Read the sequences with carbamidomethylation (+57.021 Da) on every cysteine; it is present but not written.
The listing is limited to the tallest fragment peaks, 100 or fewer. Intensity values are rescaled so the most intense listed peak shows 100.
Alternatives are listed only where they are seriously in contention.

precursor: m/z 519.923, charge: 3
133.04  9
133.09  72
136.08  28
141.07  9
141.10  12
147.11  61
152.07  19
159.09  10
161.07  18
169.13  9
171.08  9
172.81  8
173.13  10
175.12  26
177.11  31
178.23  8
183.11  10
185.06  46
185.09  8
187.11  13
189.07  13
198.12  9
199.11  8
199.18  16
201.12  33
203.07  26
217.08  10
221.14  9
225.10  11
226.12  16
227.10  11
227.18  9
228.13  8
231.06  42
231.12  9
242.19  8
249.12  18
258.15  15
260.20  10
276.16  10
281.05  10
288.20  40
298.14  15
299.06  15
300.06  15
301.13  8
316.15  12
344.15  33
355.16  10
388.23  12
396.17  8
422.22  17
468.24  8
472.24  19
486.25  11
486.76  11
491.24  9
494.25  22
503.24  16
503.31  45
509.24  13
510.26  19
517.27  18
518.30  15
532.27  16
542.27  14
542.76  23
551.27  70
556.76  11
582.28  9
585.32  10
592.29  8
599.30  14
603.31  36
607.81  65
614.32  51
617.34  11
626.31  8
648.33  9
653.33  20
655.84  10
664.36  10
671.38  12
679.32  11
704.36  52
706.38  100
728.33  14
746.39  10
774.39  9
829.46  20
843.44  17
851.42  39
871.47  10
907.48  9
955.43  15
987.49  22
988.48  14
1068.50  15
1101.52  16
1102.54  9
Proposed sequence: DDILNGSHPVSFEK
Match confidence: almost certain
Mods: none
Molecular formula: C68H104N18O24
Theoretical neutral mass: 1556.7471 Da
Matched intensity: 33%
Bonds covered: 9 of 13
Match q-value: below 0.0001
Species: Mus musculus
Precursor neutral mass: 1556.747 Da
Residues the ladder does not order: G6-S7, P9-V10, S11-F12
Fragment ions:
147.11 y1
276.16 y2
510.26 y4
706.38 y6
843.44 y7
422.22 y7++
987.49 y9
494.25 y9++
1101.52 y10
551.27 y10++
607.81 y11++
664.36 y12++
231.06 b2
344.15 b3
258.15 y2-H2O
592.29 y5-NH3
542.27 y10-H2O++
542.76 y10-NH3++
599.30 y11-NH3++
655.84 y12-NH3++
203.07 a2
316.15 a3
396.17 NGSH internal

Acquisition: Material from Mus musculus was analysed. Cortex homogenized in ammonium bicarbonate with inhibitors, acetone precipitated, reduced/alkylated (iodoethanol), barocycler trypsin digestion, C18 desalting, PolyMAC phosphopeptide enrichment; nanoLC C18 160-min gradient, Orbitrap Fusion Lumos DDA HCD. Sample conditions: strain: C57; material: sensorimotor cortex homogenate; treatment: alpha-synuclein preformed fibrils; time: 3 months post-injection; extract: phosphopeptide enrichment (PolyMAC). The proteins underwent trypsin digestion. Instrument: Orbitrap Fusion Lumos (fragmentation by HCD).